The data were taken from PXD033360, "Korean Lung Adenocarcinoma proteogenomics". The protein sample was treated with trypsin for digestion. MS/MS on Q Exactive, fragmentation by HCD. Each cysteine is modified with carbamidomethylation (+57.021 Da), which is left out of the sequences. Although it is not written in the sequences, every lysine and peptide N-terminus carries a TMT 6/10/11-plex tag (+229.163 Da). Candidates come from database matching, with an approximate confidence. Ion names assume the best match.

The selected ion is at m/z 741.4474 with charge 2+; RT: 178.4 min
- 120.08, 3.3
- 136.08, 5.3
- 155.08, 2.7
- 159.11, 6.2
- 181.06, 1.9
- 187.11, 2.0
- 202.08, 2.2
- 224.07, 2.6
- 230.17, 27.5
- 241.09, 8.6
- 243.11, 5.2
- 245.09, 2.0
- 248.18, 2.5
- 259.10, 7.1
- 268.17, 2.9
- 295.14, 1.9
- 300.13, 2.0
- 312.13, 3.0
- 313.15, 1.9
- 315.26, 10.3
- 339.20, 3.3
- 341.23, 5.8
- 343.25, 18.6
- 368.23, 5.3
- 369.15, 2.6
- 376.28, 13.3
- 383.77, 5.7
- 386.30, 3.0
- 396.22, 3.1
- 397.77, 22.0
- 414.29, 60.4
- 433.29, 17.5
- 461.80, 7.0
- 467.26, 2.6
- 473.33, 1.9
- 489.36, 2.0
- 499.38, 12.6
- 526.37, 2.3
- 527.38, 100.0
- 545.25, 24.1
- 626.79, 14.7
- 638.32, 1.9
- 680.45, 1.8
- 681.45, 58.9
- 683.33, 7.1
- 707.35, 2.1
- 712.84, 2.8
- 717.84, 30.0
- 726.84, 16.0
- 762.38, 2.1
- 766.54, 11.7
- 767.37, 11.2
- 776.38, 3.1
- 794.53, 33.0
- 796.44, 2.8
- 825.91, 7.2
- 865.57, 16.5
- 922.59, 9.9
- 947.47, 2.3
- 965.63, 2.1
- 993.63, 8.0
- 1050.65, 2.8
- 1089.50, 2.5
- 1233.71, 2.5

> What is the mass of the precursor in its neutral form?
The calculation (m/z − 1.00728) × 2 returns 1480.880 Da.

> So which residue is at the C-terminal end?
Residue: leucine or isoleucine (L/I).

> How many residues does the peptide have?
It contains 14 residues.

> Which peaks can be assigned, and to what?
- b1, 343.25
- b2, 414.29
- b3, 527.38
- b5, 681.45
- b6, 794.53
- b7, 865.57
- b8, 922.59
- b9, 993.63
- b10, 1050.65
- b12-H2O, 1233.71
- a1, 315.26
- a2, 386.30
- a3, 499.38
- a6, 766.54
- a9, 965.63
- internal PG, 155.08
- internal SV-CO, 159.11
- internal SV, 187.11
- internal NS, 202.08
- internal GNS-H2O, 241.09
- internal AGN, 243.11
- internal GNS, 259.10
- internal IPG, 268.17
- internal GAGN, 300.13
- internal AIPG, 339.20
- internal PGLAG, 396.22
- internal PGLAGA, 467.26
- tag ion, 230.17

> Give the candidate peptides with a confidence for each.
IAIPGLAGAGNSVL (prob. 0.99)

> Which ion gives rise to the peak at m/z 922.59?
The identity of the m/z 922.59 peak is b8: the first 8 residues (IAIPGLAG), charge 1+.

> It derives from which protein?
Polypyrimidine tract-binding protein 1 (PTBP1, P26599), residues 352 to 365.

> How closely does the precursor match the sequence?
The calculated m/z comes out at 741.4481, for an error of -0.9 ppm.